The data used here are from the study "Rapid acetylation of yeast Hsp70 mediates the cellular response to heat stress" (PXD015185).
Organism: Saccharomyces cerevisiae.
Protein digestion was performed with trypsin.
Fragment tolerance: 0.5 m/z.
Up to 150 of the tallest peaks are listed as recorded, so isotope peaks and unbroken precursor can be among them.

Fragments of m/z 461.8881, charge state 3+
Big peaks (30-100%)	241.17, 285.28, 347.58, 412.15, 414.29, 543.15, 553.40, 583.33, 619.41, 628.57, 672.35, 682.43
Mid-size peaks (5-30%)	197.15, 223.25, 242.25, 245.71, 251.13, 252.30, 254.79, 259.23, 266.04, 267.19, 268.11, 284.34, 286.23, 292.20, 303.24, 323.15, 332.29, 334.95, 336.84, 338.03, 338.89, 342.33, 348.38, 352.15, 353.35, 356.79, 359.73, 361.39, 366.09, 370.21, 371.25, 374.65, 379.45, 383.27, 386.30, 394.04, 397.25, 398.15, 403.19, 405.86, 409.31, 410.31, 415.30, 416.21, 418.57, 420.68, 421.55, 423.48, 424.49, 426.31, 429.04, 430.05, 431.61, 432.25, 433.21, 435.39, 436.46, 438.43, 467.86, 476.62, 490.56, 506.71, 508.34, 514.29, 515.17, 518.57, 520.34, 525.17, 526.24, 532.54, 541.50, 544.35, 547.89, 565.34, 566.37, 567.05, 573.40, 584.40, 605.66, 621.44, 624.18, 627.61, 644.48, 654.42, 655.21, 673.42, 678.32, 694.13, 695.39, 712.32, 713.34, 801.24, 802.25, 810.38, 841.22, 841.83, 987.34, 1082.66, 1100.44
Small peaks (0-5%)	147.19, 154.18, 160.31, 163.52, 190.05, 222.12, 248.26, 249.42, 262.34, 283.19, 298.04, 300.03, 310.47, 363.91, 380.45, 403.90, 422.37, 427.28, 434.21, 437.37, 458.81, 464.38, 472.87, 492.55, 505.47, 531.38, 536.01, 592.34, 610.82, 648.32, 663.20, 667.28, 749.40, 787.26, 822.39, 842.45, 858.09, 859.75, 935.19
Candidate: RQEEEEGELHK, 0.99
Modifications: none; Precursor error: -0.1 ppm; Intensity explained: 35%; Cleavages seen: 9 of 10; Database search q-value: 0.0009; Source protein: HMG2-induced ER-remodeling protein 1 (HER1, Q12276); Taxon: Saccharomyces cerevisiae
Annotation:
y1: 147.19
y2: 284.34
y3: 397.25
y4: 526.24
y5: 583.33
y5++: 292.20
y6: 712.32
y6++: 356.79
b2: 285.28
b3: 414.29
b4: 543.15
b5: 672.35
b5++: 336.84
b6: 801.24
b8: 987.34
b9: 1100.44
b10++: 619.41
b2-NH3: 268.11
b3 iso1: 415.30
y5 iso1: 584.40
b5 iso1: 673.42
y6 iso1: 713.34
b6 iso1: 802.25